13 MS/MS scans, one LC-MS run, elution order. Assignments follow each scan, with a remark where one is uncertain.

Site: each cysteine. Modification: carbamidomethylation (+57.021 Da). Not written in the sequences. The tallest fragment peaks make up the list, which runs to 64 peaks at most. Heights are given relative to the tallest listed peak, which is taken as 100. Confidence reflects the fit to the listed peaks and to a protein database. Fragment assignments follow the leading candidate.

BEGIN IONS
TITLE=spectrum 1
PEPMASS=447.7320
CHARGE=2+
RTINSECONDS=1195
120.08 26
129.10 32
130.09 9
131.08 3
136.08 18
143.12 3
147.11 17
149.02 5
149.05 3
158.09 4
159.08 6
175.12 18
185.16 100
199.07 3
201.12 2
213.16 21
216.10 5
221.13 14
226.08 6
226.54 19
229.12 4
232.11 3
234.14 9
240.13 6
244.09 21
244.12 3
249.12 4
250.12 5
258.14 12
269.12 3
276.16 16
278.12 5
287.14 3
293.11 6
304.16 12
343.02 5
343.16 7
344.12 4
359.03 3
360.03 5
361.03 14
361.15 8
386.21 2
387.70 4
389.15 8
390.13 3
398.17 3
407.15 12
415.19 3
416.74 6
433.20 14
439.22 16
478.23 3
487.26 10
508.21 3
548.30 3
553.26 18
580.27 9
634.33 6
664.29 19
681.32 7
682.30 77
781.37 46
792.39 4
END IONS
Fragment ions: 147.11 = y1 +K, 276.16 = y2 +E, 439.22 = y3 +Y, 553.26 = y4 +N, 682.30 = y5 +E, 781.37 = y6 +V, 213.16 = b2 +LV, 129.10 = y1-H2O, 130.09 = y1-NH3, 258.14 = y2-H2O, 664.29 = y5-H2O, 185.16 = a2, 201.12 = internal VE-CO, 216.10 = internal EN-CO, 226.08 = internal EN-H2O, 229.12 = internal VE, 244.09 = internal EN, 250.12 = internal NY-CO, 278.12 = internal NY, 293.11 = internal YE, 343.16 = internal VEN, 389.15 = internal ENY-H2O, 407.15 = internal ENY, 136.08 = Imm-Y
Sequence: LVENYEK
Estimated probability: 98%
Error: -0.0 ppm

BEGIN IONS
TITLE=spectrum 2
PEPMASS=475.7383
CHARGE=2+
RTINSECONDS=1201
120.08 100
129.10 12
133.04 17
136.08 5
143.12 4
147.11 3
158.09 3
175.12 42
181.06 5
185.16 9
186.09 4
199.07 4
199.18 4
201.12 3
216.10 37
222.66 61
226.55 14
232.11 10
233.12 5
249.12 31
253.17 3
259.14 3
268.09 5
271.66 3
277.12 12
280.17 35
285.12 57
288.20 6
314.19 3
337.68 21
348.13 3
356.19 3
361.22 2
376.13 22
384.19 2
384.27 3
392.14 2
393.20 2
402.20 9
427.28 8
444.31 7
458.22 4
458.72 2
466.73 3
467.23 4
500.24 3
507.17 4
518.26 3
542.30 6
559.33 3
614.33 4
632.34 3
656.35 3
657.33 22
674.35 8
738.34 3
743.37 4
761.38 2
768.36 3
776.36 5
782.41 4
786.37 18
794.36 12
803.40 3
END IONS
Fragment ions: 175.12 = y1 +R, 444.31 = y3 +IR, 559.33 = y4 +D, 280.17 = y4^2, 674.35 = y5 +D, 337.68 = y5^2, 803.40 = y6 +E, 402.20 = y6^2, 277.12 = b2 +FE, 392.14 = b3 +D, 507.17 = b4 +D, 776.36 = b6 +IR, 158.09 = y1-NH3, 314.19 = y2-NH3, 427.28 = y3-NH3, 542.30 = y4-NH3, 271.66 = y4-NH3^2, 656.35 = y5-H2O, 657.33 = y5-NH3, 786.37 = y6-NH3, 393.20 = y6-H2O^2, 249.12 = a2, 466.73 = precursor-H2O^2, 500.24 = internal DDIR, 120.08 = Imm-F
Sequence: FEDDIRR
Estimated probability: 60%
Other possibilities: something unlisted - 40%

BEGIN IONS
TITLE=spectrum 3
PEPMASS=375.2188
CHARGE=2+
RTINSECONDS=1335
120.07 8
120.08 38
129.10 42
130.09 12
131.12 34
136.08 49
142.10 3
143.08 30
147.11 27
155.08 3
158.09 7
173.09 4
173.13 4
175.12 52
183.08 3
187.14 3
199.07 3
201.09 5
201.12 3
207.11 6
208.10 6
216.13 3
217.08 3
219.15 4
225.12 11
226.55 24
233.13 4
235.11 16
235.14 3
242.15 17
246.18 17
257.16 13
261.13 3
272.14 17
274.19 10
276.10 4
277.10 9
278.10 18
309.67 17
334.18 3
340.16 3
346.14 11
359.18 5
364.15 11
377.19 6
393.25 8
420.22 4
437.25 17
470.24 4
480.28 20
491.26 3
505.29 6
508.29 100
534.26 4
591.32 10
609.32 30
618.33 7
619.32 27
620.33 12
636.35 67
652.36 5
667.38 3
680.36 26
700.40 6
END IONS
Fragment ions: 175.12 = y1 +R, 274.19 = y2 +V, 437.25 = y3 +Y, 508.29 = y4 +A, 242.15 = b3 +GAI, 158.09 = y1-NH3, 257.16 = y2-NH3, 420.22 = y3-NH3, 491.26 = y4-NH3, 334.18 = internal AYV, 136.08 = Imm-Y
Sequence: GAIAYVR
Estimated probability: 45%
Other possibilities: something unlisted - 55%

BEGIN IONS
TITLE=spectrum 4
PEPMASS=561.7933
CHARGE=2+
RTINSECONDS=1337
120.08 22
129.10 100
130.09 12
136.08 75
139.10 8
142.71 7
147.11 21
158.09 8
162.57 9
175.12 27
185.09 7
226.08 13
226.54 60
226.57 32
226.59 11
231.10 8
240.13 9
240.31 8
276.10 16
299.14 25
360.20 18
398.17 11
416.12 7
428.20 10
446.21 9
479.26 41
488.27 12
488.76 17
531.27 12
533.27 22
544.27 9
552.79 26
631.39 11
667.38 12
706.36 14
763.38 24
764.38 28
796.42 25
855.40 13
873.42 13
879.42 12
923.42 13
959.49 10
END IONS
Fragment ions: nothing assigned
Sequence: none found

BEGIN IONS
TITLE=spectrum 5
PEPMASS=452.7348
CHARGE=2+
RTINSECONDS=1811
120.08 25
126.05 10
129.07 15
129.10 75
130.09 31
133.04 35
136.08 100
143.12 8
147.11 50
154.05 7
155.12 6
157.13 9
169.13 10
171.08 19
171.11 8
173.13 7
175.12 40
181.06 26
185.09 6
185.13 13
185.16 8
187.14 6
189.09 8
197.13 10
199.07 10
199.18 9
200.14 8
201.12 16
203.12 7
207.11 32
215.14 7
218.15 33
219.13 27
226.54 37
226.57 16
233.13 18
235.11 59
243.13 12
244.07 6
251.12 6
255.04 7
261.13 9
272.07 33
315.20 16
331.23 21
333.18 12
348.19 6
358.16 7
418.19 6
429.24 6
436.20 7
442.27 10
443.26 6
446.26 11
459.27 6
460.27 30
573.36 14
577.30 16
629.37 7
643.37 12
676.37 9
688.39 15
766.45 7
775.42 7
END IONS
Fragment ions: 147.11 = y1 +K, 218.15 = y2 +A, 331.23 = y3 +L, 460.27 = y4 +E, 775.42 = y7 +LSD, 243.13 = b2 +EL, 129.10 = y1-H2O, 130.09 = y1-NH3, 200.14 = y2-H2O, 201.12 = y2-NH3, 442.27 = y4-H2O, 215.14 = a2
Sequence: ELSDELAK
Estimated probability: 90%
Error: +0.1 ppm

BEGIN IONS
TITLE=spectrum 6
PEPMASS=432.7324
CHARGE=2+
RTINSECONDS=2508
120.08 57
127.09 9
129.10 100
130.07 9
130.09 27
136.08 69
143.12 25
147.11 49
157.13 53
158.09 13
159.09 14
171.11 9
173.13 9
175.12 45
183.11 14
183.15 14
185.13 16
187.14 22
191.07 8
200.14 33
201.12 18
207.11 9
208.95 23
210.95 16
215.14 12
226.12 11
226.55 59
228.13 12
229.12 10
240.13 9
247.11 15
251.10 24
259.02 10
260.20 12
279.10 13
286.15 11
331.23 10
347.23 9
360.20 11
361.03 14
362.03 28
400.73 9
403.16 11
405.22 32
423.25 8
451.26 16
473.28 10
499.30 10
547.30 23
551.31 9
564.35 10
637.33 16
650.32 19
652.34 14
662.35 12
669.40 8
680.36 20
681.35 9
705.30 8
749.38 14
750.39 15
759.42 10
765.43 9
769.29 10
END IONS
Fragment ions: nothing assigned
Sequence: no confident match

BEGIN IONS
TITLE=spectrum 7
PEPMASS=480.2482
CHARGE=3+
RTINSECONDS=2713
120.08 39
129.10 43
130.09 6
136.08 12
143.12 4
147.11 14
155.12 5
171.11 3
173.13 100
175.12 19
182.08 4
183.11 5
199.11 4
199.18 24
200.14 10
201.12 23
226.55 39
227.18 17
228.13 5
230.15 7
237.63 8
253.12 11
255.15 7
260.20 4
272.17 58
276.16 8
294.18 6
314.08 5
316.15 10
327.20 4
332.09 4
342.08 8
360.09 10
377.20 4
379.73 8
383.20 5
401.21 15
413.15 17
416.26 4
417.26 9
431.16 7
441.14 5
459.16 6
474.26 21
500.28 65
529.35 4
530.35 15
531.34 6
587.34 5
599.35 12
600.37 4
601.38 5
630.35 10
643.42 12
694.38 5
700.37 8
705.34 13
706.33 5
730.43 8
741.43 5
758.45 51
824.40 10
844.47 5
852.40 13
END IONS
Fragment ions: nothing assigned
Sequence: unassigned

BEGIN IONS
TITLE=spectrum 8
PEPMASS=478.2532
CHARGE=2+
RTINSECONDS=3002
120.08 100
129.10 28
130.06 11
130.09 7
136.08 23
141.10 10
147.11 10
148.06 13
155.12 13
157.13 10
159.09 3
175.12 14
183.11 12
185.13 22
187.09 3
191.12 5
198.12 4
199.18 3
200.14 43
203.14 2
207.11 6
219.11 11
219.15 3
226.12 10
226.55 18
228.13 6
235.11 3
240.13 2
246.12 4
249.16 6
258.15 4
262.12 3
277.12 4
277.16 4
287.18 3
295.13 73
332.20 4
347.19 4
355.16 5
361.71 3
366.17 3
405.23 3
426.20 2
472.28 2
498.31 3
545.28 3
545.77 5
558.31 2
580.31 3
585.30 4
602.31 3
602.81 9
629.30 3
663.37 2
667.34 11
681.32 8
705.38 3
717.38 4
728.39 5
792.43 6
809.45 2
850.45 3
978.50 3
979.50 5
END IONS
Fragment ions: nothing assigned
Sequence: not identified

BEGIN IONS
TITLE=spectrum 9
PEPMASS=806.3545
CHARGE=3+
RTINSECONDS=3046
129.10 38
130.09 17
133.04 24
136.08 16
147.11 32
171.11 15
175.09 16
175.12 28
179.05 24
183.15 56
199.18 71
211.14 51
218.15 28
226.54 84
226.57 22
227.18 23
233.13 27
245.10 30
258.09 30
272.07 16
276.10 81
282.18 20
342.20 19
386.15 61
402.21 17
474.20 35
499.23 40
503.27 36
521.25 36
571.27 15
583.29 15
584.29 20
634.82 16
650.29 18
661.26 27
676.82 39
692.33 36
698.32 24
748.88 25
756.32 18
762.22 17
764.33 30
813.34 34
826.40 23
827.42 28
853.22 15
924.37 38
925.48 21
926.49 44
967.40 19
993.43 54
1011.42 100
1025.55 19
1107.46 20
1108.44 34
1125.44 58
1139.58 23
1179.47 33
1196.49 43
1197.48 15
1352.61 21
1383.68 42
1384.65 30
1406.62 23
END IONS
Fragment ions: nothing assigned
Sequence: unknown

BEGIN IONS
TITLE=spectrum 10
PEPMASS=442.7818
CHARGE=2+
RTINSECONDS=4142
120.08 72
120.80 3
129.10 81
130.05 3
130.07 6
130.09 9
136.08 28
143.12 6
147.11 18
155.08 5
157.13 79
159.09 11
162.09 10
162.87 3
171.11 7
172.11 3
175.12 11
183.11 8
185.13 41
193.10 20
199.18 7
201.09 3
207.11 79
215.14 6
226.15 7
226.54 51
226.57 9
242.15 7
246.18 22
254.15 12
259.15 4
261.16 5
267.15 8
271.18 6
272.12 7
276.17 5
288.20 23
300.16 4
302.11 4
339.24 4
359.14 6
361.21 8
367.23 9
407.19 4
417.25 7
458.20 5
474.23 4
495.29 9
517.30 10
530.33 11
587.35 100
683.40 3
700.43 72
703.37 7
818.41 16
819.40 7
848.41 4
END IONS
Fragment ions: 175.12 = y1 +R, 288.20 = y2 +L, 417.25 = y3 +E, 530.33 = y4 +L, 587.35 = y5 +G, 700.43 = y6 +I, 185.13 = b2 +AL, 271.18 = y2-NH3, 157.13 = a2, 300.16 = internal GLE
Sequence: ALIGLELR
Estimated probability: 95%
Error: -0.1 ppm

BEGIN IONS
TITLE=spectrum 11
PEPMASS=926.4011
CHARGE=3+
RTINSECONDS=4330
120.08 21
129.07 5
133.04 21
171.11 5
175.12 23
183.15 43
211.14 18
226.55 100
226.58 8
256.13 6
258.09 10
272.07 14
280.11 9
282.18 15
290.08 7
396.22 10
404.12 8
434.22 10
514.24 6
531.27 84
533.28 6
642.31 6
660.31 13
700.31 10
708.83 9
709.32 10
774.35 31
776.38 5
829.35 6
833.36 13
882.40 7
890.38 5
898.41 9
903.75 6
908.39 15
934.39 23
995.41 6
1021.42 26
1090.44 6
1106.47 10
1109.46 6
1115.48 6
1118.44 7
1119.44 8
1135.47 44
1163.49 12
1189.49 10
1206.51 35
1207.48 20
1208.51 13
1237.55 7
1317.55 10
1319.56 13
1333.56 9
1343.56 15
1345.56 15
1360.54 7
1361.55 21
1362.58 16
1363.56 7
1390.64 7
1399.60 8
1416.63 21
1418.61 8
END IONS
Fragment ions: nothing assigned
Sequence: unknown

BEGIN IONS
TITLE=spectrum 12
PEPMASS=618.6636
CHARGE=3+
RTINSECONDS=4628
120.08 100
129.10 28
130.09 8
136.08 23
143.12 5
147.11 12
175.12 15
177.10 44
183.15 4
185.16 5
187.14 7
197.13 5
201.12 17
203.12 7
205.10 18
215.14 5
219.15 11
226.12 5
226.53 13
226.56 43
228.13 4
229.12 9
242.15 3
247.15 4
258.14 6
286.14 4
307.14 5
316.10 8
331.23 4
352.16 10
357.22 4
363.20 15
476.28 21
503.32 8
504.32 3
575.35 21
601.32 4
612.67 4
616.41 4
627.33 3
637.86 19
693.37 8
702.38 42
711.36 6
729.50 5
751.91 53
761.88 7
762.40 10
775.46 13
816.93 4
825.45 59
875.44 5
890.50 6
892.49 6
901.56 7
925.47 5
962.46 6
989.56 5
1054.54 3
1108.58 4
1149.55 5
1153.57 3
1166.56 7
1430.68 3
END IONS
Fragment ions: nothing assigned
Sequence: unassigned

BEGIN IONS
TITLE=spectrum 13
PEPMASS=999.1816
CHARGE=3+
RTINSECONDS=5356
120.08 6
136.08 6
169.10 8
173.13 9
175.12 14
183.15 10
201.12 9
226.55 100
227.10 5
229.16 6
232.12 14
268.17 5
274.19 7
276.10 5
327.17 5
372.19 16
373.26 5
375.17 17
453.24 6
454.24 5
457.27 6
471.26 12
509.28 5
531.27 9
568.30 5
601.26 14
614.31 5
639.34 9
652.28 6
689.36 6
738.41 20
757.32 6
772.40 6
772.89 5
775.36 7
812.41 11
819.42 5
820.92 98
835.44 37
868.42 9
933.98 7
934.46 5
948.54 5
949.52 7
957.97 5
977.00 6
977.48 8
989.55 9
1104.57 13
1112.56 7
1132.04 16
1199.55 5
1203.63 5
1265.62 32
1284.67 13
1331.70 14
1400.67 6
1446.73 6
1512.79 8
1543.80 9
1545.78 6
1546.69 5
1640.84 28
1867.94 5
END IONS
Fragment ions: nothing assigned
Sequence: no confident match

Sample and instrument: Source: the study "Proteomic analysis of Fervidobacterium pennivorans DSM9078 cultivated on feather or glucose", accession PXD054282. Sample organism: Fervidobacterium pennivorans DSM 9078. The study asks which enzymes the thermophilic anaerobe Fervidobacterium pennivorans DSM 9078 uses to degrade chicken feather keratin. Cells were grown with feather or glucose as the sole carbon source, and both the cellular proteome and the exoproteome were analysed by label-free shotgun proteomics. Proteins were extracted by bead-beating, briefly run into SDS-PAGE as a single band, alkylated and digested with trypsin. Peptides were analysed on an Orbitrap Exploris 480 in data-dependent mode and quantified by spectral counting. Experimental condition: strain: DSM 9078; genome: CP003260. Proteins were subjected to digestion with trypsin. Instrument = Orbitrap Exploris 480.